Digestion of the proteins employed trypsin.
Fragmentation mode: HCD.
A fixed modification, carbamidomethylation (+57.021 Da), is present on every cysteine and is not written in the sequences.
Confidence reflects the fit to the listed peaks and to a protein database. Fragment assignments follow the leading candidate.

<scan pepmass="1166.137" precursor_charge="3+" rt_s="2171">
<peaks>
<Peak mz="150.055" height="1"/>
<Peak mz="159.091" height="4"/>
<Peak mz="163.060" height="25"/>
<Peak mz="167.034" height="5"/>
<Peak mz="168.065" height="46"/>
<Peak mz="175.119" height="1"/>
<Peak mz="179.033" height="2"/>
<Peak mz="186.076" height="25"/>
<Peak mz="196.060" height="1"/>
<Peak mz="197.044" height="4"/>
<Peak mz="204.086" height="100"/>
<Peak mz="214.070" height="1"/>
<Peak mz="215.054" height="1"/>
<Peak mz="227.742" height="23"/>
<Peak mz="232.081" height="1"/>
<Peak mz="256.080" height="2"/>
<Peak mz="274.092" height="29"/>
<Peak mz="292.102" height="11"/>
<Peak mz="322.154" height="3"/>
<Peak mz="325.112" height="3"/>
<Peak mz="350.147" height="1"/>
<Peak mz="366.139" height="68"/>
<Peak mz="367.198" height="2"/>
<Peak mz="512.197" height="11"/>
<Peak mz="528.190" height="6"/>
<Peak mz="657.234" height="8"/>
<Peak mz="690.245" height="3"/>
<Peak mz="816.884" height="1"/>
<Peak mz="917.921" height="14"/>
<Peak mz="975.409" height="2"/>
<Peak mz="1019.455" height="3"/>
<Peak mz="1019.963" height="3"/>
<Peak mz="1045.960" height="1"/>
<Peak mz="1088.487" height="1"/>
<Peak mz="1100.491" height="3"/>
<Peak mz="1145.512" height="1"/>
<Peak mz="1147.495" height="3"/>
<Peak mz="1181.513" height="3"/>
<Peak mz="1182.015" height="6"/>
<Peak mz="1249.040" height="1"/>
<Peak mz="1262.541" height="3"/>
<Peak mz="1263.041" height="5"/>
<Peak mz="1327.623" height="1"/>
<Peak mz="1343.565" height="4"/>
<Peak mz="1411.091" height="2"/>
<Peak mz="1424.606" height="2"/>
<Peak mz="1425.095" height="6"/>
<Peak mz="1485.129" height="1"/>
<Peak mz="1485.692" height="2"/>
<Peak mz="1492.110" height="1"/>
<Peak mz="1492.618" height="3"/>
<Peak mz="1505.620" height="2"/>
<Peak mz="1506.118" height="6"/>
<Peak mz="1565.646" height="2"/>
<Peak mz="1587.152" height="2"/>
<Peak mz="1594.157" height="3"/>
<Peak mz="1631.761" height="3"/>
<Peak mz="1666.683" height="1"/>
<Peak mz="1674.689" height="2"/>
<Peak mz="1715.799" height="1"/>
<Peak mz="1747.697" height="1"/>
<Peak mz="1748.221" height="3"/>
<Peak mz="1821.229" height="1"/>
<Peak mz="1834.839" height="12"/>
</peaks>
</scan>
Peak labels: 159.091 imm W, 168.065 ox HexNAc-2H2O, 186.076 ox HexNAc-H2O, 204.086 ox HexNAc, 366.139 ox HexHexNAc, 367.198 y3, 512.197 ox HexHexNAcFuc, 528.190 ox Hex2HexNAc, 975.409 y8, 1045.960 Y0 2+, 1088.487 y9, 1145.512 y10, 1147.495 Y1 2+, 1249.040 Y2 2+, 1411.091 Y4 2+, 1492.110 Y5 2+, 1492.618 Y5 2+ iso1
Leading candidate: LDWLGNCSGLNDESYGYK carrying about 1403 Da of N-glycan of unsettled composition, taking the precursor as the M+2 isotope peak
Assignment confidence: fairly confident
Observed mass: 3495.389 Da